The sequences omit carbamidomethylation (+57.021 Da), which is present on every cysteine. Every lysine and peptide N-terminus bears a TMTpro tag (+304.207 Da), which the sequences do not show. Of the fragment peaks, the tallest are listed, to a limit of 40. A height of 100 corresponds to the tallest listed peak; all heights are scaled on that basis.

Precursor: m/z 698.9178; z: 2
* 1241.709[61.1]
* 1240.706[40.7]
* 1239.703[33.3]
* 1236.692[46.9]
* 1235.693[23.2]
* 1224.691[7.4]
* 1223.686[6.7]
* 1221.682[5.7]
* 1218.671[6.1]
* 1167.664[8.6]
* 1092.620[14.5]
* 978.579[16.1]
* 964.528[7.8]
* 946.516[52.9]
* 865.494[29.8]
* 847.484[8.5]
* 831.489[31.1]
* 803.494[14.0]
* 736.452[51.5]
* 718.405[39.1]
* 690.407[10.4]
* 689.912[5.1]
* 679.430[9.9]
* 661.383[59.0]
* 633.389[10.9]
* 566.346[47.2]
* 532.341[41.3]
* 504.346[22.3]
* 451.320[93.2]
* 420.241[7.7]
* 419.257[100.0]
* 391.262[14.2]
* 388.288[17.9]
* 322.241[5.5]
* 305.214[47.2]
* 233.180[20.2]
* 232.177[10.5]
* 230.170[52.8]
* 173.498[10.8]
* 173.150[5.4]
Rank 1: NIEGIDK
How sure: 0.99
Modifications: only the fixed ones
Theoretical neutral mass: 1395.8219 Da
Precursor error: -0.6 ppm
Cleavages seen: 6 of 6
Order not fixed by the main ion series: none
Labelled peaks: 305.214 whole tag, 391.262 a1, 419.257 b1, 451.320 y1, 504.346 a2, 532.341 b2, 566.346 y2, 633.389 a3, 661.383 b3, 679.430 y3, 689.912 parent-H2O++, 690.407 parent-NH3++, 718.405 b4, 736.452 y4, 803.494 a5, 831.489 b5, 847.484 y5-H2O, 865.494 y5, 946.516 b6, 978.579 y6

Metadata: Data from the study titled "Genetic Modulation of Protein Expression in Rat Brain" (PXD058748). The sample originates from Rattus norvegicus. Recorded for this sample: material: whole brain. Peptides were produced with trypsin as the protease. Fragment spectra were generated by HCD and measured on Orbitrap Fusion.